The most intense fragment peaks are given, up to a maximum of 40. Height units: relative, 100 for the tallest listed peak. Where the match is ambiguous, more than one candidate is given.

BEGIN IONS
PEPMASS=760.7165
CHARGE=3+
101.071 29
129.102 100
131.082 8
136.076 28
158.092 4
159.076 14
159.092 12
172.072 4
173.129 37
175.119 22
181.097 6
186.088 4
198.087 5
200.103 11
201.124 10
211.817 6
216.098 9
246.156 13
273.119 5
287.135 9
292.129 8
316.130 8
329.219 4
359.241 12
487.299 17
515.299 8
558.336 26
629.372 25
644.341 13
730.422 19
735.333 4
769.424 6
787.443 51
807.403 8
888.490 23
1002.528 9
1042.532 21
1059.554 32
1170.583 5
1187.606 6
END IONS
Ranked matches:
1) SLKWEYQSAQGNTGTAAQIAR 99%
Mods: none | Error: -0.8 ppm | Intensity explained: 82% | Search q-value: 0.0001 | Protein match: ABC transporter substrate-binding protein (H16_A1399, Q0KBT6) | Species: Cupriavidus necator | Neutral mass: 2279.128 Da | Stretches of unproven order: S1-L2, Q7-A9
Peaks accounted for: 175.12 y1, 246.16 y2, 359.24 y3, 487.30 y4, 558.34 y5, 629.37 y6, 730.42 y7, 787.44 y8, 888.49 y9, 1002.53 y10, 1059.55 y11, 1187.61 y12, 201.12 b2, 329.22 b3, 515.30 b4, 644.34 b5, 807.40 b6, 158.09 y1-NH3, 769.42 y8-H2O, 1042.53 y11-NH3, 1170.58 y12-NH3, 173.13 a2, 131.08 internal SA-CO, 159.08 internal SA, 172.07 internal GN, 186.09 internal QG, 198.09 internal QS-H2O, 200.10 internal AQ, 216.10 internal QS, 273.12 internal GNT, 287.14 internal QSA, 292.13 internal YQ, 316.13 internal WE, 101.07 imm(Q), 136.08 imm(Y), 159.09 imm(W)

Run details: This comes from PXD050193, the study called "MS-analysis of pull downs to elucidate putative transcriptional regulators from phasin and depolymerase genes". The sample comes from Cupriavidus necator H16. Recorded for this sample: strain: Re2058/pCB113 (derived from H16); material: promoter pull-down eluate from crude protein extract; medium: mineral salts medium with canola oil and urea; treatment: promoter DNA pull-down. Cleavage enzyme: trypsin. The experiment used Q Exactive HF as its mass spectrometer. Peaks come from MaxQuant's processed lists, in which most multiply charged fragments are given as 1+.